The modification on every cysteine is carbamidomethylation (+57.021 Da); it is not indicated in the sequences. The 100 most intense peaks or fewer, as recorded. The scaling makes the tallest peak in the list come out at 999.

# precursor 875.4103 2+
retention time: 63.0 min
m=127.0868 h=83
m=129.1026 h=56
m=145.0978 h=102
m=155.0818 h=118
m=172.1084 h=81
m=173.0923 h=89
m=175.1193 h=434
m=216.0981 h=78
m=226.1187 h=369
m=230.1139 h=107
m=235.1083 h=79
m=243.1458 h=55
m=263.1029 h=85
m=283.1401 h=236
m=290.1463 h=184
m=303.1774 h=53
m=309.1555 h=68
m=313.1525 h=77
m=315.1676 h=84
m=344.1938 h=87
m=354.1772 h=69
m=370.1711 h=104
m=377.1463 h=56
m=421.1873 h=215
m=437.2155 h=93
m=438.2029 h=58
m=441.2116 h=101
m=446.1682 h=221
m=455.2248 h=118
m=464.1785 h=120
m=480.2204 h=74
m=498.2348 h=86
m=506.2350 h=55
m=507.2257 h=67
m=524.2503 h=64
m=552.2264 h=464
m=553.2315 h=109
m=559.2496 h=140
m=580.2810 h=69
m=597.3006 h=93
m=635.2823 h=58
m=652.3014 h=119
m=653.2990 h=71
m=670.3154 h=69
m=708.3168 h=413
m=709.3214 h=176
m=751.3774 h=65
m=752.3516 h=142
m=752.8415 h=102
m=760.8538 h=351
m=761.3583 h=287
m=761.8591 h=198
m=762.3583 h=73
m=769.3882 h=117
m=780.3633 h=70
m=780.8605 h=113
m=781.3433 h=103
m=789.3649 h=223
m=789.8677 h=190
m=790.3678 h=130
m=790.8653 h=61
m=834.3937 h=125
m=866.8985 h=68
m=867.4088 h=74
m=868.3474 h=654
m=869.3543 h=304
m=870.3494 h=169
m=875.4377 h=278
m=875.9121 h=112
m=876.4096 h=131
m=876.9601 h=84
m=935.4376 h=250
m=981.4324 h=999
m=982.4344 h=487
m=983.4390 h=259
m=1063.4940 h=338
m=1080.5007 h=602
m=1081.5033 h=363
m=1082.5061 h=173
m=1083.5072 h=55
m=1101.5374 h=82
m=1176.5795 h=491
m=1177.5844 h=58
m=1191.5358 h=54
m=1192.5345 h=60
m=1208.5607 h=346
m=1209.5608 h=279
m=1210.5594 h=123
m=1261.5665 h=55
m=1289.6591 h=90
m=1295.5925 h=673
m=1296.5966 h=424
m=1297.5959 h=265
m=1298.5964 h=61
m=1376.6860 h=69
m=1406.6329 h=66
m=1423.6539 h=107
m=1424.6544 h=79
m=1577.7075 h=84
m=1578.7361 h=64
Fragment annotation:
m/z 175.1193: y1 +R
m/z 290.1463: y2 +D
m/z 421.1873: y3 +M
m/z 552.2264: y4 +M
m/z 708.3168: y6 +GV
m/z 868.3474: y7 +C
m/z 981.4324: y8 +L
m/z 1080.5007: y9 +V
m/z 1208.5607: y10 +Q
m/z 1295.5925: y11 +S
m/z 1423.6539: y12 +Q
m/z 760.8538: y13++ +P
m/z 789.3649: y14++ +G
m/z 173.0923: b2 +TA
m/z 230.1139: b3 +G
m/z 455.2248: b5 +PQ
m/z 670.3154: b7 +SQ
m/z 769.3882: b8 +V
m/z 1191.5358: y10-NH3
m/z 1406.6329: y12-NH3
m/z 780.3633: y14-H2O++
m/z 780.8605: y14-NH3++
m/z 155.0818: b2-H2O
m/z 309.1555: b4-H2O
m/z 437.2155: b5-H2O
m/z 438.2029: b5-NH3
m/z 524.2503: b6-H2O
m/z 652.3014: b7-H2O
m/z 751.3774: b8-H2O
m/z 752.3516: b8-NH3
m/z 145.0978: a2
m/z 866.8985: parent-NH3++
m/z 216.0981: int(QS)
m/z 226.1187: int(PQ)
m/z 283.1401: int(GPQ)
m/z 313.1525: int(PQS)
m/z 315.1676: int(SQV)
m/z 354.1772: int(AGPQ)
m/z 370.1711: int(GPQS)
m/z 441.2116: int(PQSQ)
m/z 553.2315: y4 isotope
m/z 653.2990: b7-H2O isotope
m/z 709.3214: y6 isotope
m/z 761.3583: y13++ isotope
m/z 761.8591: y13++ 2nd isotope
m/z 762.3583: y13++ 3rd isotope
m/z 789.8677: y14++ isotope
m/z 790.3678: y14++ 2nd isotope
m/z 790.8653: y14++ 3rd isotope
m/z 869.3543: y7 isotope
m/z 982.4344: y8 isotope
m/z 983.4390: y8 2nd isotope
m/z 1081.5033: y9 isotope
m/z 1082.5061: y9 2nd isotope
m/z 1083.5072: y9 3rd isotope
m/z 1192.5345: y10-NH3 isotope
m/z 1209.5608: y10 isotope
m/z 1210.5594: y10 2nd isotope
m/z 1296.5966: y11 isotope
m/z 1297.5959: y11 2nd isotope
m/z 1298.5964: y11 3rd isotope
m/z 1424.6544: y12 isotope
Rank 1: TAGPQSQVLCGVMMDR [99%]
Modified residues: only the fixed ones | Chemical formula: C70H120N22O24S3 | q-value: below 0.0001 | Taxon: Mus musculus | Precursor neutral mass: 1748.806 Da

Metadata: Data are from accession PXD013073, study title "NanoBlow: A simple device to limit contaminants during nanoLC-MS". The analysed material came from Mus musculus. The sample: material: brain tryptic digest; dose: 100 ng peptide injected. Proteins were proteolysed with trypsin. The mass spectrometer used was Q Exactive, with HCD as the fragmentation method.